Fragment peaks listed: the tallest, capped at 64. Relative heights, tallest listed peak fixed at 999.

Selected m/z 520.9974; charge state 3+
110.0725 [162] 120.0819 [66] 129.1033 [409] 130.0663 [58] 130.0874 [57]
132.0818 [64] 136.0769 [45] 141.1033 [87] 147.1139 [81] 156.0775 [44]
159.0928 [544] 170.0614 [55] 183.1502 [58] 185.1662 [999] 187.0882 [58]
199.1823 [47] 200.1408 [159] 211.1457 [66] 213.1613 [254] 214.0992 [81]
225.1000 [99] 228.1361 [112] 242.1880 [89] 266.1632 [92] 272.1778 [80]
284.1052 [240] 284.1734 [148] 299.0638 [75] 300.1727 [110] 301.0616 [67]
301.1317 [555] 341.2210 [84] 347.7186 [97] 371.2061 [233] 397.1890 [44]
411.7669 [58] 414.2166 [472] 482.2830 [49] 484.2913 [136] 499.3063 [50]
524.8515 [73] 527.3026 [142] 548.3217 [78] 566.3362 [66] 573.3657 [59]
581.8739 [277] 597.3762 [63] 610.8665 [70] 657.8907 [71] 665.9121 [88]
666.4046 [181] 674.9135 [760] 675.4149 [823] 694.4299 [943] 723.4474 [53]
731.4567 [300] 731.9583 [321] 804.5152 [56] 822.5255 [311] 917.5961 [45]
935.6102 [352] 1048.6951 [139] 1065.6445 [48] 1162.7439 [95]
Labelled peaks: {"110.0725": "immonium H", "129.1033": "y1-18", "130.0874": "y1-17", "147.1139": "y1", "159.0928": "immonium W", "183.1502": "internal PL-28", "185.1662": "a2", "200.1408": "internal NI-28", "211.1457": "internal PL", "213.1613": "b2", "225.1000": "internal SH", "228.1361": "internal NI", "242.1880": "internal LK", "266.1632": "y2-18", "272.1778": "internal LW-28", "284.1734": "y2", "300.1727": "internal LW", "301.1317": "internal WN", "341.2210": "internal NIL", "347.7186": "y6(2+)", "371.2061": "y3", "411.7669": "y7(2+)", "414.2166": "internal LWN", "484.2913": "y4", "524.8515": "y9(2+)", "527.3026": "internal LWNI", "548.3217": "internal PLISH", "573.3657": "y10-17(2+)", "581.8739": "y10(2+)", "597.3762": "y5", "665.9121": "y11-18(2+)", "666.4046": "y11-17(2+)", "674.9135": "y11(2+)", "675.4149": "y11(2+) M+1", "694.4299": "y6", "731.4567": "y12(2+)", "731.9583": "y12(2+) M+1", "804.5152": "y7-18", "822.5255": "y7", "917.5961": "y8-18", "935.6102": "y8", "1048.6951": "y9", "1162.7439": "y10"}
Peptide candidates: {"VLWNILKPLISHK": "firm, 99%"}
Modifications: none; Calculated mass: 1559.9552 Da; Mass error: +9.7 ppm; Protein's organism: Homo sapiens; Observed mass: 1559.970 Da

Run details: The sample was obtained from Homo sapiens. Proteins were cut into peptides with trypsin. Fragmentation by HCD.